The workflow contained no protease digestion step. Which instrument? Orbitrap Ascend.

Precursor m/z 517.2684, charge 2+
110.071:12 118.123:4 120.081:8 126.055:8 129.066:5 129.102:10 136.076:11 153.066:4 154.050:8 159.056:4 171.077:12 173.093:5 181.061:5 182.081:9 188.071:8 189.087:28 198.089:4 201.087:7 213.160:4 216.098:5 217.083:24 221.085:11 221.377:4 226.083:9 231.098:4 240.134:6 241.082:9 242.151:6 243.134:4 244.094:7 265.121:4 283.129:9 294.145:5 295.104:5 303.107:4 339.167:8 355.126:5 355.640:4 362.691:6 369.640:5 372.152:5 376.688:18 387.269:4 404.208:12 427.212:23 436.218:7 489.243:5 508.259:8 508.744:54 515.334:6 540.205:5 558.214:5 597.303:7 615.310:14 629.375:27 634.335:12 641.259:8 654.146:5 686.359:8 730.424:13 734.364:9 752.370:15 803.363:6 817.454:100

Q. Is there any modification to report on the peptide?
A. None to report.

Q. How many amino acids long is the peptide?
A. The peptide is 9 residues long.

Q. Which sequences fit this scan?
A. SESTNQRVL, probability 0.99

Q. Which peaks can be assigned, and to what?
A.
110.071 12 ?
118.123 4 ?
120.081 8 ?
126.055 8 ?
129.066 5 ?
129.102 10 ?
136.076 11 ?
153.066 4 ?
154.050 8 ?
159.056 4 ?
171.077 12 ?
173.093 5 ?
181.061 5 ?
182.081 9 ?
188.071 8 ?
189.087 28 a2
198.089 4 TN-18 internal
201.087 7 ?
213.160 4 y2-18
216.098 5 TN internal
217.083 24 b2
221.085 11 ?
221.377 4 ?
226.083 9 ?
231.098 4 ?
240.134 6 ?
241.082 9 ?
242.151 6 ?
243.134 4 ?
244.094 7 ?
265.121 4 ?
283.129 9 ?
294.145 5 ?
295.104 5 ?
303.107 4 ?
339.167 8 ?
355.126 5 ?
355.640 4 ?
362.691 6 ?
369.640 5 ?
372.152 5 ?
376.688 18 ?
387.269 4 y3
404.208 12 ?
427.212 23 ?
436.218 7 ?
489.243 5 ?
508.259 8 prec-18^2
508.744 54 ?
515.334 6 y4
540.205 5 ?
558.214 5 ?
597.303 7 ?
615.310 14 ?
629.375 27 y5
634.335 12 ?
641.259 8 ?
654.146 5 ?
686.359 8 ?
730.424 13 y6
734.364 9 ?
752.370 15 ?
803.363 6 b7
817.454 100 y7